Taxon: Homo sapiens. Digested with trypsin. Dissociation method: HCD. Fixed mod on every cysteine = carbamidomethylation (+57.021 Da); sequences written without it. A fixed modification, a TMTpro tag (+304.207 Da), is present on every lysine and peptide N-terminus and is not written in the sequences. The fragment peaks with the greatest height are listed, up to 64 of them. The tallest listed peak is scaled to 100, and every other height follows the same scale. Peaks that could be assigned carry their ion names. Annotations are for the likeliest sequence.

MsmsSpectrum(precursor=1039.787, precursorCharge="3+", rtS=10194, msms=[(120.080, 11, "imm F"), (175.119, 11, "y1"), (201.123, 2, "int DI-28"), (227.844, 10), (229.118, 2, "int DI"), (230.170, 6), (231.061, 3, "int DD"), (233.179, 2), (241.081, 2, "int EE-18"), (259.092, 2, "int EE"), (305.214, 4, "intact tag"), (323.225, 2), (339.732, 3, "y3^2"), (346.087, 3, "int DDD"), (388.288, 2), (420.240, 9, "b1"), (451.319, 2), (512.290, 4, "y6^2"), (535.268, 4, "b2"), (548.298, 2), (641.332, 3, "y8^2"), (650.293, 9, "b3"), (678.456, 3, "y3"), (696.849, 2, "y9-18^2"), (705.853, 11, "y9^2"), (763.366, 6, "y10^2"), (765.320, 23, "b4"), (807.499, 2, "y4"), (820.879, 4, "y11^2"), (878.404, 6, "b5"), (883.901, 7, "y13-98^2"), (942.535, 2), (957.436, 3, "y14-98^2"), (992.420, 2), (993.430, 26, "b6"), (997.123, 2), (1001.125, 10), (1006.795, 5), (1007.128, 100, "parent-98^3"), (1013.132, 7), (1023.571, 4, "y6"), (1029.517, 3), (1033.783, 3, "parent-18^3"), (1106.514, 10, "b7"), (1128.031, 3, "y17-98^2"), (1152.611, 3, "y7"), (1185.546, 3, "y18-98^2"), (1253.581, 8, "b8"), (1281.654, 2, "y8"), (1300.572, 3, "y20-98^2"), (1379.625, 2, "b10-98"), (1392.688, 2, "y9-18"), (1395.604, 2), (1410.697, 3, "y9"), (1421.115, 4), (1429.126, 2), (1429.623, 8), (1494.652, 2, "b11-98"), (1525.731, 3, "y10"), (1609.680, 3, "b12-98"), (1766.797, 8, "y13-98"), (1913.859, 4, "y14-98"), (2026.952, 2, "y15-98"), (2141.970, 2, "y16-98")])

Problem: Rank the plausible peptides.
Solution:
1. DDDDIDLFGS[Phospho]DDEEESEEAKR | 99%

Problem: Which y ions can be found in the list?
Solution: y1, y3, y4, y6, y7, y8, y9, y10 and y11.

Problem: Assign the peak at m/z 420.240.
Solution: It is b1 at m/z 420.240: the first residue (D), charge 1+.